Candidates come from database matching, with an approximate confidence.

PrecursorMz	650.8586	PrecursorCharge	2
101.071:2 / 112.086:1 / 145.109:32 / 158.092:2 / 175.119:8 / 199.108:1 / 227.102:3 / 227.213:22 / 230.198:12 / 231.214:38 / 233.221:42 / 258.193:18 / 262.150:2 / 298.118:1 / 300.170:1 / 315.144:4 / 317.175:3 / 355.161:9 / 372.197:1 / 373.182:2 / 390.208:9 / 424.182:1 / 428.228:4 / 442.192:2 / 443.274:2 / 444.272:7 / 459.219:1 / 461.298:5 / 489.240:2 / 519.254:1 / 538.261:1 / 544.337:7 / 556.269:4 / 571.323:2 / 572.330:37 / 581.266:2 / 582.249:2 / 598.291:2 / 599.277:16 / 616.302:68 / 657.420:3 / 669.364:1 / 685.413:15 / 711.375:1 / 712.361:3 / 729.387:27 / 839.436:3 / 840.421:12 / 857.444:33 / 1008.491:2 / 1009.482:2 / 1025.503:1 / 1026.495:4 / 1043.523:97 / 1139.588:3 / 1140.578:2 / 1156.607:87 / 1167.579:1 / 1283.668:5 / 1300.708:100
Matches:
- (itraq4)-LWQIPEQSR: 99%
Formula: C56[13C]3H93N16[15N]O16 | Intensity explained: 70% | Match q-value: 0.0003 | Neutral mass: 1299.703 Da | Order not shown by the fragments: none
Marked peaks: 101.071 -> imm. Q, 112.086 -> imm. R-NH3, 145.109 -> whole tag, 158.092 -> y1-NH3, 175.119 -> y1, 199.108 -> internal PE-CO, 227.102 -> internal PE, 230.198 -> a1, 258.193 -> b1, 262.150 -> y2, 315.144 -> internal WQ, 355.161 -> internal PEQ, 372.197 -> y3-H2O, 373.182 -> y3-NH3, 390.208 -> y3, 428.228 -> internal WQI, 442.192 -> internal PEQS, 444.272 -> b2, 519.254 -> y4, 544.337 -> a3, 572.330 -> b3, 598.291 -> y5-H2O, 599.277 -> y5-NH3, 616.302 -> y5, 657.420 -> a4, 685.413 -> b4, 711.375 -> y6-H2O, 712.361 -> y6-NH3, 729.387 -> y6, 839.436 -> y7-H2O, 840.421 -> y7-NH3, 857.444 -> y7, 1026.495 -> y8-NH3, 1043.523 -> y8, 1300.708 -> p

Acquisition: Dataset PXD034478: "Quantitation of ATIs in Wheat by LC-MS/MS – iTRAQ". The study's record names Triticum aestivum and Triticum turgidum subsp. durum. Protease for the digest: trypsin. Spectrometer: Q Exactive HF.